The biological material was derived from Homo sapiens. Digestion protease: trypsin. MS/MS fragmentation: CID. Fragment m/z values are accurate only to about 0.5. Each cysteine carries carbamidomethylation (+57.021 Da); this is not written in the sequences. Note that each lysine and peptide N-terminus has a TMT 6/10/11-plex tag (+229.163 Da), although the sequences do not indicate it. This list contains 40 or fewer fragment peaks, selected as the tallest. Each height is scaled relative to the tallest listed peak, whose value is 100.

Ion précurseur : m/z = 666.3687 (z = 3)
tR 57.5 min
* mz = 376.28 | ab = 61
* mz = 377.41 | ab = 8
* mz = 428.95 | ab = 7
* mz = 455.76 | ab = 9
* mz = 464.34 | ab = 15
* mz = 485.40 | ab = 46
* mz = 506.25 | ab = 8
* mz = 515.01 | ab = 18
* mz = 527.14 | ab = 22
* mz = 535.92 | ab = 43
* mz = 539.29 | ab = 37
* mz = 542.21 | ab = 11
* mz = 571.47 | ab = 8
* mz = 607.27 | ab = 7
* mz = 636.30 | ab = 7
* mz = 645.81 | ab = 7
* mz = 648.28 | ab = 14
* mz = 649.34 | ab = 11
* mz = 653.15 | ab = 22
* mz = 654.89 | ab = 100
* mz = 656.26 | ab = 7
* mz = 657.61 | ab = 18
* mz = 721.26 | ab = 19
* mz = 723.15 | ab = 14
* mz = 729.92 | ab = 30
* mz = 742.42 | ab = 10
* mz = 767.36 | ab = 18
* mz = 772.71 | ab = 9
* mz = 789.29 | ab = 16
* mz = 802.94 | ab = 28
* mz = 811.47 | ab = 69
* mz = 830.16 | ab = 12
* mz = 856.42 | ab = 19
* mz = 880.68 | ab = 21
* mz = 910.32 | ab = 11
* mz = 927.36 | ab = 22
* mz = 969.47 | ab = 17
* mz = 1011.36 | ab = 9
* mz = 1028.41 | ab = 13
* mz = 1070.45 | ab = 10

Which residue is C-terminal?
That is lysine (K).

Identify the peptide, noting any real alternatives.
  AAGILSNLTCNNYK: 0.99

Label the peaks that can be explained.
* 376.28 = y_1
* 377.41 = y_1 M+1
* 428.95 = b_7++
* 464.34 = y_5++
* 485.40 = b_8++
* 535.92 = b_9++
* 539.29 = y_2
* 542.21 = b_4
* 571.47 = y_7++
* 636.30 = y_3-NH3
* 729.92 = b_12++
* 742.42 = b_6
* 767.36 = y_4
* 811.47 = b_13++
* 856.42 = b_7
* 910.32 = y_5-NH3
* 927.36 = y_5
* 969.47 = b_8
* 1011.36 = y_6-NH3
* 1028.41 = y_6
* 1070.45 = b_9

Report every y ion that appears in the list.
y1, y2, y4, y5, y6 and y7.

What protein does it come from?
Catenin beta-1 (CTNNB1, P35222), residues 420 to 433.

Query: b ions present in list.
b4, b6, b7, b8, b9, b12 and b13.